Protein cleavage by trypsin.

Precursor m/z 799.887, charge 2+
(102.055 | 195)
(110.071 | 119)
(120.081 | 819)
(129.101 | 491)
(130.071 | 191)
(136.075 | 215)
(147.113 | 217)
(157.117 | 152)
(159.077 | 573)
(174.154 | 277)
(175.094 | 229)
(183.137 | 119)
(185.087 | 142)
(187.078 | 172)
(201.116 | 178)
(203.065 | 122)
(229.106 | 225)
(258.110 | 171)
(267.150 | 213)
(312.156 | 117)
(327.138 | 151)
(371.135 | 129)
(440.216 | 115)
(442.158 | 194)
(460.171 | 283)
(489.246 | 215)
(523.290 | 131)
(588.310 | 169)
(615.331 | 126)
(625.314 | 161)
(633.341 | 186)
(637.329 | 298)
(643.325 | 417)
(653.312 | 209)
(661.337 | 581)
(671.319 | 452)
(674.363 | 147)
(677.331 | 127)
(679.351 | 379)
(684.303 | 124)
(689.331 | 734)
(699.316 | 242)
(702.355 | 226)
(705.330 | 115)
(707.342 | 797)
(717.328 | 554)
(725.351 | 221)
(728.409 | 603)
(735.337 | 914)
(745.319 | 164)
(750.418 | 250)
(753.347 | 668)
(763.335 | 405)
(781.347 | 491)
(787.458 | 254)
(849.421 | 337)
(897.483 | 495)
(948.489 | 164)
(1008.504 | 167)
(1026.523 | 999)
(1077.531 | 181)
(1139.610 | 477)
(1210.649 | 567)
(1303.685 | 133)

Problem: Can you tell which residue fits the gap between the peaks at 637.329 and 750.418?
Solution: Gap of 113.089 observed, consistent with residue mass 113.084 for leucine or isoleucine (L/I).

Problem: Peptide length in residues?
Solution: The peptide is 14 residues long.

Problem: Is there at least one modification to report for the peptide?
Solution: Modifications to report: none.

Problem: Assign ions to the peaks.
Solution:
147.113 y1
523.290 y4
637.329 y5
750.418 y6
897.483 y7
1026.523 y8
1139.610 y9
1210.649 y10
203.065 b2
460.171 b5
129.101 y1-H2O
1008.504 y8-H2O
442.158 b5-H2O
258.110 int(DAA)
489.246 int(FINN)
102.055 imm(E)
120.081 imm(F)
136.075 imm(Y)

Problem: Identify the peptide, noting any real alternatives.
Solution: DSDAAIEFINNYVK 0.99